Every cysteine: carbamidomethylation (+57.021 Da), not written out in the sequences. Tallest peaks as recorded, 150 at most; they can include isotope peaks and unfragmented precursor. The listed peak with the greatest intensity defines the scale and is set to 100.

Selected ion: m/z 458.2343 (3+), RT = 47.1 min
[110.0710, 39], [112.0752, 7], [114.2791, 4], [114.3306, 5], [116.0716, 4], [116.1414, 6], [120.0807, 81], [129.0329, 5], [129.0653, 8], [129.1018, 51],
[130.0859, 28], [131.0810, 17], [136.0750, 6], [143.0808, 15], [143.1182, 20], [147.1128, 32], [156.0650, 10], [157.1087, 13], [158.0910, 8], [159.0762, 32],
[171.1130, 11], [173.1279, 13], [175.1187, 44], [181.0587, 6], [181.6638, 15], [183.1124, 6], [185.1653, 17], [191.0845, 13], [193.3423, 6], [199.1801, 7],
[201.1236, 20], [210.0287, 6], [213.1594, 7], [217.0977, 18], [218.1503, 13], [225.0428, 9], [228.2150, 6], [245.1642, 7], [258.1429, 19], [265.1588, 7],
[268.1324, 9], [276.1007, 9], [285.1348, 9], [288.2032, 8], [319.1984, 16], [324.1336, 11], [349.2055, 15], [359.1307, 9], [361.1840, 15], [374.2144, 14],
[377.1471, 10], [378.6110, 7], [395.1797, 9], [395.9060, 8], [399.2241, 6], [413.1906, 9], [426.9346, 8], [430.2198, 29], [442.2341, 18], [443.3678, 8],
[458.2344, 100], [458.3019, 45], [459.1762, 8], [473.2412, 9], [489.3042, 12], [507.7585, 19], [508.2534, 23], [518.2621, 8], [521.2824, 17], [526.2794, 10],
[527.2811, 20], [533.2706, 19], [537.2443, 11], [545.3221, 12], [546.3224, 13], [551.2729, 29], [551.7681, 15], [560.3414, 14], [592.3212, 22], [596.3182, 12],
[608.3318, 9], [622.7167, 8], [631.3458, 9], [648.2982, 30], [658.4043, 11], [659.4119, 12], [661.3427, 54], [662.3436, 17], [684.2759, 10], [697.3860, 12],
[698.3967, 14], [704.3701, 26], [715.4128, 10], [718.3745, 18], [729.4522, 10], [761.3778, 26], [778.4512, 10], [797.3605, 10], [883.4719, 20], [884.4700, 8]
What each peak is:
- 110.0710: Imm-H
- 129.1018: y(1)-H2O
- 130.0859: y(1)-NH3
- 131.0810: a(2)
- 147.1128: y(1)
- 159.0762: b(2)
- 201.1236: y(2)-NH3
- 218.1503: y(2)
- 258.1429: internal GLS
- 276.1007: internal SMG
- 319.1984: y(3)
- 324.1336: internal GEH
- 349.2055: y(7)++
- 442.2341: y(9)++
- 458.2344: precursor+++
- 489.3042: y(5)
- 507.7585: y(10)++
- 551.2729: y(11)++
- 560.3414: y(6)
- 883.4719: y(9)
- 884.4700: y(9) isotope
ID: TGLSMGEHAAVTAK
Estimated probability: 99%
Lower-ranked matches: none in contention
PTMs: none; Elemental formula: C57H97N17O20S; Precursor mass error: -0.4 ppm; Matched intensity: 32%; Backbone bonds with an ion: 10 of 13; Organism: Mycobacterium tuberculosis; Observed mass: 1371.681 Da; Stretches of unproven order: T1-G2, G6-E7, A10-V11

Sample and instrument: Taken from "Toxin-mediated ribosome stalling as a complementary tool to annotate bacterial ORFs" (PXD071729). Organism: Mycobacterium tuberculosis H37Rv. Proteins were proteolysed with trypsin. Mass spectrometer used: Orbitrap Eclipse.